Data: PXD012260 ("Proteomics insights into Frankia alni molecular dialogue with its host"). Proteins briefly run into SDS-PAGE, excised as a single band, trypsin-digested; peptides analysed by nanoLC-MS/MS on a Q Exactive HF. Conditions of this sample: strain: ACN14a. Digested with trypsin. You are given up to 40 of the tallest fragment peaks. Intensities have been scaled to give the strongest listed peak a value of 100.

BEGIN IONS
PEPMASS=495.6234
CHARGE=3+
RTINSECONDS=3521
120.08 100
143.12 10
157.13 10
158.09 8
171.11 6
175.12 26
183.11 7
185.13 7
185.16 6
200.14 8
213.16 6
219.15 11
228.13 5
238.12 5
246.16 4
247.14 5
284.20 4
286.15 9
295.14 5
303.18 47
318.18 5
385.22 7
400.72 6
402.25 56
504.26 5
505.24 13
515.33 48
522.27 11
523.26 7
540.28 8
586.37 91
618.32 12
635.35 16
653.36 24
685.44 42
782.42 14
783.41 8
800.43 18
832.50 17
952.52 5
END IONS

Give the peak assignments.
175.12 -> y1, 246.16 -> y2, 303.18 -> y3, 402.25 -> y4, 515.33 -> y5, 586.37 -> y6, 685.44 -> y7, 832.50 -> y8, 228.13 -> b2, 540.28 -> b6, 653.36 -> b7, 800.43 -> b8, 158.09 -> y1-NH3, 286.15 -> y3-NH3, 385.22 -> y4-NH3, 522.27 -> b6-H2O, 635.35 -> b7-H2O, 782.42 -> b8-H2O, 952.52 -> b10-H2O, 200.14 -> a2, 143.12 -> internal VA-CO, 157.13 -> internal AL-CO, 171.11 -> internal VA, 185.13 -> internal AL, 185.16 -> internal LV-CO, 213.16 -> internal LV, 219.15 -> internal FV-CO, 247.14 -> internal FV, 284.20 -> internal VAL, 318.18 -> internal FVA, 120.08 -> Imm-F

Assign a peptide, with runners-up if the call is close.
* QVGPGTLFVALVGAR (confidence 99%)

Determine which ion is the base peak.
Peak m/z 120.08 -> Imm-F: the immonium ion of phenylalanine.

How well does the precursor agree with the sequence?
Calculated m/z: 495.6243; error: -1.8 ppm.